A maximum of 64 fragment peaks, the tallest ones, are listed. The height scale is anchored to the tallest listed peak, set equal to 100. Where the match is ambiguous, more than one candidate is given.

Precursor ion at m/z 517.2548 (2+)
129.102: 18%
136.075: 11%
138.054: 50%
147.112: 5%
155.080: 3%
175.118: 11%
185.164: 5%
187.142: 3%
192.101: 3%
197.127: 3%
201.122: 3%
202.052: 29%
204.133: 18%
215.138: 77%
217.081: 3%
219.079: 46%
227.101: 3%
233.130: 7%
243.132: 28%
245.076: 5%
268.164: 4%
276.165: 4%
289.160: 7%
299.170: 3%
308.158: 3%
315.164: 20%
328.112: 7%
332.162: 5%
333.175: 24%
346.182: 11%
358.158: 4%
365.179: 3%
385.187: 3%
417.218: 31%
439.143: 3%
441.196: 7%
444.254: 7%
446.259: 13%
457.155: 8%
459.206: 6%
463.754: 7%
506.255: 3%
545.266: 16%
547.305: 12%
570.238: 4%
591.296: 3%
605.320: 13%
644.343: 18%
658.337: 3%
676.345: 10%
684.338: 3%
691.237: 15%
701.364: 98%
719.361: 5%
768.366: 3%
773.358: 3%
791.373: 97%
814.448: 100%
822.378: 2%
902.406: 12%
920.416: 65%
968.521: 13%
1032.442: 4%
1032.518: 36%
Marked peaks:
147.112 → y1
204.133 → y2
333.175 → y3
446.259 → y4
547.305 → y5
676.345 → y6
791.373 → y7
920.416 → y8
243.132 → b2
358.158 → b3
129.102 → y1-H2O
315.164 → y3-H2O
658.337 → y6-H2O
773.358 → y7-H2O
902.406 → y8-H2O
570.238 → b5-H2O
215.138 → a2
459.206 → internal-DETI
Putative peptide: IEDETIEGK
Certainty: 99%
Chemical formula: C43H72N10O19
Precursor error: -2.4 ppm
Backbone bonds with an ion: 8 of 8
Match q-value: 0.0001

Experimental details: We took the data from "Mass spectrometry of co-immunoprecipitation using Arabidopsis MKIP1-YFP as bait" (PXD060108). Origin (species): Arabidopsis thaliana. Sample details: strain: Col-0; extract: anti-YFP co-immunoprecipitate. The enzyme used for digestion was trypsin. What were the spectra measured on? Q Exactive. Fragments with a clear isotope pattern were recalculated as singly charged ions.